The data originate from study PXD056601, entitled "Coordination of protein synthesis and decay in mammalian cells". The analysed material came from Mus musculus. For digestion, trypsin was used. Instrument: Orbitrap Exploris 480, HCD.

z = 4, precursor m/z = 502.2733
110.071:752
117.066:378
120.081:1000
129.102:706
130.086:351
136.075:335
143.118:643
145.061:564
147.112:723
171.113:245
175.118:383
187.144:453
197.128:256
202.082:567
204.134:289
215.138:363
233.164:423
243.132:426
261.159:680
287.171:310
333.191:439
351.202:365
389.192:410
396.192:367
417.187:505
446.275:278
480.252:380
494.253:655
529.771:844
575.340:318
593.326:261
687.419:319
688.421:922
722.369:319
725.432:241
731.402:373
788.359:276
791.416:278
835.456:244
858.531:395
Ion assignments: y1+ 147.112 | y2+ 204.134 | y3+ 351.202 | y5+ 593.326 | y6+ 722.369 | y7+ 835.456 | b7++ 396.192 | b9++ 494.253 | b10++ 529.771 | y1-H2O+ 129.102 | y1-NH3+ 130.086 | y3-H2O+ 333.191 | int(TQIH) 480.252 | imm(H) 110.071 | imm(F) 120.081
Proposed peptides: {"HSTQIHSPVAIIELEFGK": "99%"}
Chemical formula: C91H144N24O27
Error: +0.4 ppm
Share of listed intensity explained: 43%
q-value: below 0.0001
Neutral mass: 2005.064 Da